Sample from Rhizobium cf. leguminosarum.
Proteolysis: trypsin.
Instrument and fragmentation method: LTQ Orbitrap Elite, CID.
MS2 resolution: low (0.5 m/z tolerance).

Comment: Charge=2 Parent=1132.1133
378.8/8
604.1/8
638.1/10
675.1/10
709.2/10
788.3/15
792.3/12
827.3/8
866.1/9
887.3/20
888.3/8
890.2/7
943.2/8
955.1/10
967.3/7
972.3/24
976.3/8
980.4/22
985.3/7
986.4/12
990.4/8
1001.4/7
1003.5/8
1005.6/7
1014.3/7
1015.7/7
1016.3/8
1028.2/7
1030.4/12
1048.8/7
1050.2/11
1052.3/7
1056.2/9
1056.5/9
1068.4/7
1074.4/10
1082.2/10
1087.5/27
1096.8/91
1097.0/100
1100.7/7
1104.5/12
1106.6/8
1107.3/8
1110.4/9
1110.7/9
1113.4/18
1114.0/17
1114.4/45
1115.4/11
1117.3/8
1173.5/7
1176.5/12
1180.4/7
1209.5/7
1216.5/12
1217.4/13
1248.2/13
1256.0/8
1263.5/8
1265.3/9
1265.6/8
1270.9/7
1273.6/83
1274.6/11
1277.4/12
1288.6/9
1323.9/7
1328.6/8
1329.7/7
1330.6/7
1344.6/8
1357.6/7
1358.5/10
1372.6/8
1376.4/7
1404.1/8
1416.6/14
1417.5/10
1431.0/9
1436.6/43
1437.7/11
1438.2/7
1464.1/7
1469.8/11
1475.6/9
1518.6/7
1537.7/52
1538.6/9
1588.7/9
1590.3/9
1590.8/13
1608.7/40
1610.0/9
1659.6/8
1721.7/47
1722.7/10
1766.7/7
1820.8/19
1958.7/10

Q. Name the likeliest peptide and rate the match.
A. QADGAVLATYGETVVLATVVSAK
Conf.: 98%

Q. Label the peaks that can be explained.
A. y13 (1273.6), y15 (1537.7), y17 (1721.7), y14 (1436.6), y16 (1608.7), y11 (1087.5), b10-18 (972.3), y9 (887.3), y18 (1820.8), y8 (788.3), b11-17 (1030.4), b12 (1176.5), y10 (986.4), y12 (1216.5), b13 (1277.4), y13 isotope (1274.6), y14 isotope (1437.7), b7-17 (638.1), y7 (675.1), b8-17 (709.2), b14-18 (1358.5), y17 isotope (1722.7), b15 (1475.6), y15 isotope (1538.6), b16 (1588.7), y9 isotope (888.3), y6 (604.1), b10 (990.4), b17 (1659.6), b9 (827.3), b14 (1376.4), y22^2+ (1068.4)

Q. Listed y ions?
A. y6, y7, y8, y9, y10, y11, y12, y13, y14, y15, y16, y17, y18 and y22.

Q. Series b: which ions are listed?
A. b9, b10, b12, b13, b14, b15, b16 and b17.